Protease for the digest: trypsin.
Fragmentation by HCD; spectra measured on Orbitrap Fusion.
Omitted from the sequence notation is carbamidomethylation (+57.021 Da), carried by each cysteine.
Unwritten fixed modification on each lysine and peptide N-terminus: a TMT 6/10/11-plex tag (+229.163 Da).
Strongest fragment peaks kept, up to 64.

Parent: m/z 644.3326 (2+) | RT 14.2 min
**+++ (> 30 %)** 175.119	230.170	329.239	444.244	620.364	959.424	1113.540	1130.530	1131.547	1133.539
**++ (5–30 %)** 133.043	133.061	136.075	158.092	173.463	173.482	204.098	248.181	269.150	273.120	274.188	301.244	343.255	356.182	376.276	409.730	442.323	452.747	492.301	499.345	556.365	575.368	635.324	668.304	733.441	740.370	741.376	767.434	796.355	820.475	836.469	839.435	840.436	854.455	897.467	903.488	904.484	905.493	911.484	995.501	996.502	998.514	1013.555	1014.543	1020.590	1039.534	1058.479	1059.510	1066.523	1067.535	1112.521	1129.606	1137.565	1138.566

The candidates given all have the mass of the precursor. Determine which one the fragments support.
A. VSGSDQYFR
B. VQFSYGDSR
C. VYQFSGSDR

C: VYQFSGSDR. The b and y ion matches total 4 for A, 6 for B and 12 for C.

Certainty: 0.99
Annotated peaks: {"175.119": "y_1+", "668.304": "y_6+", "796.355": "y_7+", "959.424": "y_8+", "329.239": "b_1+", "492.301": "b_2+", "620.364": "b_3+", "767.434": "b_4+", "854.455": "b_5+", "911.484": "b_6+", "998.514": "b_7+", "1113.540": "b_8+", "158.092": "y_1-NH3+", "273.120": "y_2-NH3+", "301.244": "a_1+", "635.324": "precursor-H2O++", "136.075": "imm. Y", "230.170": "intact tag"}